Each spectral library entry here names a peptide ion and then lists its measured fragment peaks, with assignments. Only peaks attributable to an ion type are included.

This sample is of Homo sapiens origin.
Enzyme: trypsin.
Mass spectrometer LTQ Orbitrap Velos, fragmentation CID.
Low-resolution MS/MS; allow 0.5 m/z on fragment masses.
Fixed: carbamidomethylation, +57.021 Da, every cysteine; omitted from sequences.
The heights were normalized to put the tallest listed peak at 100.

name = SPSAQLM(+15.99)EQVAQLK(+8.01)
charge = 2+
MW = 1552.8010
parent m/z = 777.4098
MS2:
467.24: I = 55 [y4]
468.30: I = 19 [y4 M+1]
471.19: I = 16 [b5]
566.27: I = 58 [y5]
584.15: I = 20 [b6]
676.34: I = 17 [y6-18]
694.40: I = 36 [y6]
695.41: I = 18 [y6 M+1]
713.22: I = 17 [b7-18]
823.31: I = 80 [y7]
824.42: I = 29 [y7 M+1]
970.42: I = 100 [y8]
971.42: I = 54 [y8 M+1]
988.44: I = 19 [b9]
1070.42: I = 16 [b10-17]
1083.49: I = 71 [y9]
1084.44: I = 41 [y9 M+1]
1087.39: I = 15 [b10]
1211.47: I = 34 [y10]
1212.51: I = 22 [y10 M+1]
1282.56: I = 26 [y11]
1283.56: I = 16 [y11 M+1]
1369.62: I = 22 [y12]
END
P(correct): 99%

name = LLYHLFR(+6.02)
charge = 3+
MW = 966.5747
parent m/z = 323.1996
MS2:
199.12: I = 16 [a2]
227.23: I = 7 [b2]
328.25: I = 3 [y2]
371.30: I = 100 [y5^2]
427.90: I = 58 [y6^2]
441.28: I = 8 [y3]
442.24: I = 2 [y3 M+1]
578.26: I = 2 [y4]
END
P(correct): 98%

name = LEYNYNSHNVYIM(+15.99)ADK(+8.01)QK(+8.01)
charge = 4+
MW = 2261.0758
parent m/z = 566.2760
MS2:
215.12: I = 7 [a2]
243.18: I = 6 [b2]
483.62: I = 12 [y12-18^3 or y12-17^3]
534.30: I = 3 [y4]
605.37: I = 3 [y5]
620.00: I = 20 [y15^3]
674.08: I = 100 [y16^3]
716.96: I = 12 [y17^3]
752.35: I = 6 [y6]
865.52: I = 2 [y7]
872.17: I = 20 [y14^2]
END
P(correct): 99%